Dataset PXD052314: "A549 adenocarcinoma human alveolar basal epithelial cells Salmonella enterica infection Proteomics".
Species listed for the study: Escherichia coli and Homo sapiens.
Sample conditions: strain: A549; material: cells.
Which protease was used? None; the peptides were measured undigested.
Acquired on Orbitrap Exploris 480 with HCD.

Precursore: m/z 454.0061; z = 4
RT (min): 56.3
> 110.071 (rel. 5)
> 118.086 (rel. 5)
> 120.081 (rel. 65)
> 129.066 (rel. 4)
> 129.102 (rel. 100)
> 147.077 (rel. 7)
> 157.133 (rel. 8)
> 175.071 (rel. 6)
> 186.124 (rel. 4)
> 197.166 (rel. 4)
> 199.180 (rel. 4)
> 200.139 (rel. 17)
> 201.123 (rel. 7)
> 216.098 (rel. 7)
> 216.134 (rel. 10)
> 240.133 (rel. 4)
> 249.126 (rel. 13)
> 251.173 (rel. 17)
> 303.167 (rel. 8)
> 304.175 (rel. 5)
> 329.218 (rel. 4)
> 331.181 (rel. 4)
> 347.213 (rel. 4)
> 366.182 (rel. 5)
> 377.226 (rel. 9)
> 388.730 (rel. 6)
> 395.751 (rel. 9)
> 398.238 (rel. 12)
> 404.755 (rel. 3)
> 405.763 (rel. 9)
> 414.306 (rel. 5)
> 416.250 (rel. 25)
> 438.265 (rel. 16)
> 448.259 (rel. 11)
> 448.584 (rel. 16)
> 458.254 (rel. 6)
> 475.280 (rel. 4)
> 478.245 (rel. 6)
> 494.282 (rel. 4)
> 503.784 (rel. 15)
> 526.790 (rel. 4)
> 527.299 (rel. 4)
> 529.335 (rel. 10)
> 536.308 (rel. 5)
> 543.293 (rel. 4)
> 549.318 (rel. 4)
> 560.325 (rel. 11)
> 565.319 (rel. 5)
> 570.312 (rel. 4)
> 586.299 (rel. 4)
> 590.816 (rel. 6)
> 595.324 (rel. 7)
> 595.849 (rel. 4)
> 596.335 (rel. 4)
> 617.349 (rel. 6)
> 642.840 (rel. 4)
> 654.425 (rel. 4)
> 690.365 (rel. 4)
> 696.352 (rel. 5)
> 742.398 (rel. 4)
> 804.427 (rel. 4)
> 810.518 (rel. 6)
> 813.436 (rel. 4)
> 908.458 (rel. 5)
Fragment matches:
y1 118.086
imm(F) 120.081
a2 147.077
b2 175.071
y2 249.126
b3 303.167
internal SKL 329.218
internal AKM 331.181
internal AFF 366.182
y3 377.226
b4-H2O 398.238
b4 416.250
y4 448.259
internal FAKM 478.245
y9-NH3^2+ 526.790
b10-H2O^2+ 527.299
b5 529.335
b10^2+ 536.308
y10-NH3^2+ 590.816
y5 595.324
y11^2+ 642.840
y6 742.398
y7 813.436
Peptide: SSKLISQQKAFFAKMV
Confidence: 99%
Modified residues: none
Precursor error: -0.8 ppm
Intensity explained: 38%
Cleavages seen: 11 of 15
Protein: T-complex protein 1 subunit eta (CCT7, Q99832)
Position in protein: 164-179
Neutral mass: 1811.995 Da